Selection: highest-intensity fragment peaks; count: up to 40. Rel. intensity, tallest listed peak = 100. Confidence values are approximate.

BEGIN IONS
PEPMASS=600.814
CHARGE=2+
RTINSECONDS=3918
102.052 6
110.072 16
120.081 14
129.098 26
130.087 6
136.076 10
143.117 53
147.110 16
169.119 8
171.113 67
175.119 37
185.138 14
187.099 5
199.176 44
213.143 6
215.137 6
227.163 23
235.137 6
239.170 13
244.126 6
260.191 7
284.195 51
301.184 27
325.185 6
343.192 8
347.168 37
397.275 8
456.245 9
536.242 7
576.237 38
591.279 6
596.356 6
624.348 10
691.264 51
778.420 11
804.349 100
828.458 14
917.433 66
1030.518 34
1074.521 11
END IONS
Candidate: AVIILDNDGDR, probability 99%
Modified residues: none
Matched intensity: 61%
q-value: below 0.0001
From protein: Zeta-coat protein (COPZ1, A0A8V0ZQ56)
Location: 140-150
Protein's organism: Gallus gallus
Measured neutral mass: 1199.613 Da
Order not fixed by the main ion series: A1-V2, N7-D8, G9-D10
Annotated peaks:
804.35	y7+
171.11	b2+
917.43	y8+
143.12	a2+
691.26	y6+
284.20	b3+
576.24	y5+
347.17	y3+
175.12	y1+
1030.52	y9+
456.25	internal ILDN

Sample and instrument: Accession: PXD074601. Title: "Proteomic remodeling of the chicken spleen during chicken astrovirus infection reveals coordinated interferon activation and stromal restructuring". The biological source of the sample is Gallus gallus. Recorded for this sample: strain: specific-pathogen-free White Leghorn; material: spleen; time: 4 days post-infection. Digestion: trypsin. Measured on Q Exactive.